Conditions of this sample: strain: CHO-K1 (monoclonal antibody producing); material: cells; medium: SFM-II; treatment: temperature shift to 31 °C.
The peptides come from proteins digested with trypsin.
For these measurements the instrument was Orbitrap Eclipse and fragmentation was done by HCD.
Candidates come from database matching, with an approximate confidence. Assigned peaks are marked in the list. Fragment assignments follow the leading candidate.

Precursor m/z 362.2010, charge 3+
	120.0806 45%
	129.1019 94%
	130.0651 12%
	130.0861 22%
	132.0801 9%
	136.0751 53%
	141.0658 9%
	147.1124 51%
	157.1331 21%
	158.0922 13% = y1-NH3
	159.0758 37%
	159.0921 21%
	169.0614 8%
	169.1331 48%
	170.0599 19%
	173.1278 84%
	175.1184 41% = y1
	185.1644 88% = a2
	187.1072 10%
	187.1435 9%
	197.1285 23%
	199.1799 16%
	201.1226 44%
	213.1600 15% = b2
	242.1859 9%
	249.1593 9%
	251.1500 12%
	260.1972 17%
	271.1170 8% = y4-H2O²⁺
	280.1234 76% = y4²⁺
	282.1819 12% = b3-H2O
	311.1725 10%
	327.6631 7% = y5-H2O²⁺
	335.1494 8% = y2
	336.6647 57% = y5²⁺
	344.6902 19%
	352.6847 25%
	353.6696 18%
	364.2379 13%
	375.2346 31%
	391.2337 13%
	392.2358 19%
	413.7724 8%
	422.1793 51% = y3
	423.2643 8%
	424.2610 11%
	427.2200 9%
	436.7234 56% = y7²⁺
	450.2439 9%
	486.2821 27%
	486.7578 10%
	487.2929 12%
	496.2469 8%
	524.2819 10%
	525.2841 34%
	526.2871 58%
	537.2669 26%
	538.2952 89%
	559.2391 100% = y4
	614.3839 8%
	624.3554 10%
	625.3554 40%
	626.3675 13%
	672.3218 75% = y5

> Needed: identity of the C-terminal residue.
Residue: arginine (R).

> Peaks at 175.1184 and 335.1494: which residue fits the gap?
The two peaks differ by 160.0310; this matches cysteine (C) with carbamidomethylation, residue mass 160.0306.

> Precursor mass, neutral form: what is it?
1083.581 Da, which is the difference m/z − 1.00728 multiplied by 3.

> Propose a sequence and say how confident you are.
LVSIIHSC(+57.02)R
P(correct): 0.99
Alternatives: nothing close

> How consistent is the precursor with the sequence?
The expected m/z is 362.2026, making the error -4.4 ppm.

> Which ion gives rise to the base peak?
m/z 559.2391 is labelled y4, which refers to the last 4 residues (HSCR), charge 1+.

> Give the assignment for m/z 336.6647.
m/z 336.6647 = y5²⁺; the last 5 residues (IHSCR), charge 2+.